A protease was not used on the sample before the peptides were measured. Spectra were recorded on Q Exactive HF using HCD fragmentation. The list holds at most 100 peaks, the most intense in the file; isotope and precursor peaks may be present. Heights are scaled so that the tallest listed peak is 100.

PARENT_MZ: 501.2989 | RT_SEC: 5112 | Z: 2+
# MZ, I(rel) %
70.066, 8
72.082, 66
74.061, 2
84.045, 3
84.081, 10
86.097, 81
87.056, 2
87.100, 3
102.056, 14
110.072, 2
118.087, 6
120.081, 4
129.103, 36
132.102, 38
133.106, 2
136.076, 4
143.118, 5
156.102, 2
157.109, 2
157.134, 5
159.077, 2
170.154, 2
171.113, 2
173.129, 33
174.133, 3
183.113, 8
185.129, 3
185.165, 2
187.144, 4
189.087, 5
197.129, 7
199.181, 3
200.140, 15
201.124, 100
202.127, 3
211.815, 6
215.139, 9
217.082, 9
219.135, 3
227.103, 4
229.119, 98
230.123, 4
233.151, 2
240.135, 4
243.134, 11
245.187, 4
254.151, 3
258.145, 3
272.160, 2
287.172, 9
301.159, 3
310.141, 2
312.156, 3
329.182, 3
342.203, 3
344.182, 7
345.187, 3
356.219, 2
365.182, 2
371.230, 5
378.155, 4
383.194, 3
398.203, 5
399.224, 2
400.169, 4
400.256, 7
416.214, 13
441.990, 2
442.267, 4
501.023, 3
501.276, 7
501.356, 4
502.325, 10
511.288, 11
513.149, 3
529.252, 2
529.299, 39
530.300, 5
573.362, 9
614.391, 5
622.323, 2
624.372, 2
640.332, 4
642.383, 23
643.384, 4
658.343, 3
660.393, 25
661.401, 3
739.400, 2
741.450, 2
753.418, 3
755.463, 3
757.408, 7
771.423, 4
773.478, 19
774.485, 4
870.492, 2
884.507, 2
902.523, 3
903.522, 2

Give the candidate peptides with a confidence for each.
VEISAKELI, probability 0.99

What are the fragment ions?
132.102 is y1, 245.187 is y2, 573.362 is y5, 660.393 is y6, 773.478 is y7, 902.523 is y8, 229.119 is b2, 342.203 is b3, 757.408 is b7, 870.492 is b8, 356.219 is y3-H2O, 642.383 is y6-H2O, 755.463 is y7-H2O, 884.507 is y8-H2O, 739.400 is b7-H2O, 201.124 is a2, 159.077 is SA internal, 200.140 is AK internal, 215.139 is EI-CO internal, 240.135 is KE-H2O internal, 243.134 is EI internal, 254.151 is ISA-H2O internal, 258.145 is KE internal, 272.160 is ISA internal, 287.172 is SAK internal, 329.182 is AKE internal, 371.230 is KEL internal, 400.256 is ISAK internal, 416.214 is SAKE internal, 442.267 is AKEL internal, 72.082 is V immonium, 84.045 is E-H2O immonium, 84.081 is K-NH3 immonium, 86.097 is L/I immonium, 102.056 is E immonium, 87.100 is L/I immonium 13C, 133.106 is y1 13C, 202.127 is a2 13C, 230.123 is b2 13C, 643.384 is y6-H2O 13C, 661.401 is y6 13C, 774.485 is y7 13C, 903.522 is y8 13C

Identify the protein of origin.
DNA polymerase alpha catalytic subunit (POLA1, P09884), residues 693 to 701.

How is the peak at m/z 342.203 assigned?
m/z 342.203 represents b3, namely the first 3 residues (VEI), charge 1+.

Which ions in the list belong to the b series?
b2, b3, b7 and b8.

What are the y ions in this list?
y1, y2, y5, y6, y7 and y8.